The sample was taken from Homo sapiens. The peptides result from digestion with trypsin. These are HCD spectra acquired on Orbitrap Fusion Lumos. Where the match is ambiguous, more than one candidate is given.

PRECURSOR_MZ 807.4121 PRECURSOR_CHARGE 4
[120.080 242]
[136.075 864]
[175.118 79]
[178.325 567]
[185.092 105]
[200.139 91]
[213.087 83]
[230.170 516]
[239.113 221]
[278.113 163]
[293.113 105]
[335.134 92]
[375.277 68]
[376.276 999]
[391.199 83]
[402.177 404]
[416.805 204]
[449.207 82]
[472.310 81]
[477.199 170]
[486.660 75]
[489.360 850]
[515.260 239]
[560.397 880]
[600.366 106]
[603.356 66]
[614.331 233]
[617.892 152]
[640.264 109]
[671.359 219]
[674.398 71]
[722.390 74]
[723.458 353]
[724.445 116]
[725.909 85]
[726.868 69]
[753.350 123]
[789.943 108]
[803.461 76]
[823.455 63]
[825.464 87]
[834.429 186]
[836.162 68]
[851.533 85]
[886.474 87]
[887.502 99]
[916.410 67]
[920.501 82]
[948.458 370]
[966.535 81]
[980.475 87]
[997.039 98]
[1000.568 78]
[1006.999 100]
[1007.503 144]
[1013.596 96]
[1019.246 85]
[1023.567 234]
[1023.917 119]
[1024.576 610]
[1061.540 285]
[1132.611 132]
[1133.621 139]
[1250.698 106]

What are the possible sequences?
THYIVGYNLPSYEYLYNLGDQYALK(+229.16), high

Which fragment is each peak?
136.075 is imm. Y, 185.092 is PS internal, 230.170 is cleaved tag, 239.113 is b2, 278.113 is YN internal, 293.113 is YE internal, 335.134 is GYN internal, 376.276 is y1, 391.199 is YNL internal, 402.177 is b3, 477.199 is PSYE internal, 489.360 is y2, 515.260 is b4, 560.397 is y3, 614.331 is b5, 640.264 is PSYEY internal, 671.359 is b6, 723.458 is y4, 753.350 is PSYEYL internal, 851.533 is y5, 948.458 is b8, 966.535 is y6, 980.475 is b16-NH3++, 1023.567 is y7, 1061.540 is b9, 1250.698 is y9

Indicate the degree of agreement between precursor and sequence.
Calculated m/z 807.4129 implies an error of -1.0 ppm.

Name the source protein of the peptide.
Dolichyl-diphosphooligosaccharide--protein glycosyltransferase subunit 1 (RPN1, P04843), residues 328 to 352.

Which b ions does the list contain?
b2, b3, b4, b5, b6, b8 and b9.